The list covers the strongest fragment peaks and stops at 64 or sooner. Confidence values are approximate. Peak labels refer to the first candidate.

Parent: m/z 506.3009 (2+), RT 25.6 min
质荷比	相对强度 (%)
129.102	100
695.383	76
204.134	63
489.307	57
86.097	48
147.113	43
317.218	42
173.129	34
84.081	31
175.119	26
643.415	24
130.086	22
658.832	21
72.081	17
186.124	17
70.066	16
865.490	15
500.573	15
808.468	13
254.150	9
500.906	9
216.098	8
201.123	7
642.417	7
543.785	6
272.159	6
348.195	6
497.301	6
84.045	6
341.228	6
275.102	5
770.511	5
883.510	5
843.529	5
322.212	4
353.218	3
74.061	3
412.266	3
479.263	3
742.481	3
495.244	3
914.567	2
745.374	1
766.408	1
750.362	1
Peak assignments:
- y1 +K, 147.113
- y2 +G, 204.134
- y3 +L, 317.218
- b3 +LAR, 341.228
- b4 +A, 412.266
- b7 +PAD, 695.383
- b7²⁺, 348.195
- b8 +L, 808.468
- b9 +G, 865.490
- y1-H2O, 129.102
- y1-NH3, 130.086
- y2-H2O, 186.124
- prec-H2O²⁺, 497.301
- imm(P), 70.066
- imm(K-NH3), 84.081
- imm(L/I), 86.097
Best match: LARAPADLGK
Confidence: 99%
Other candidates: none close
Mods: none
Theoretical neutral mass: 1010.5873 Da
Precursor mass error: -0.0 ppm
Bonds covered: 5 of 9
Protein: Serine/threonine-protein kinase PLK1 (Plk1, Q07832)
Protein positions: 10-19

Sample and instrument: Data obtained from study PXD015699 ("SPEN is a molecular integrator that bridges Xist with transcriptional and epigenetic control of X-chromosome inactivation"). The sample was sourced from Mus musculus. Sample conditions: material: nuclear extract; extract: GFP-trap immunoprecipitate. enzyme=trypsin. The spectra come from Q Exactive HF-X, and fragmentation was by HCD.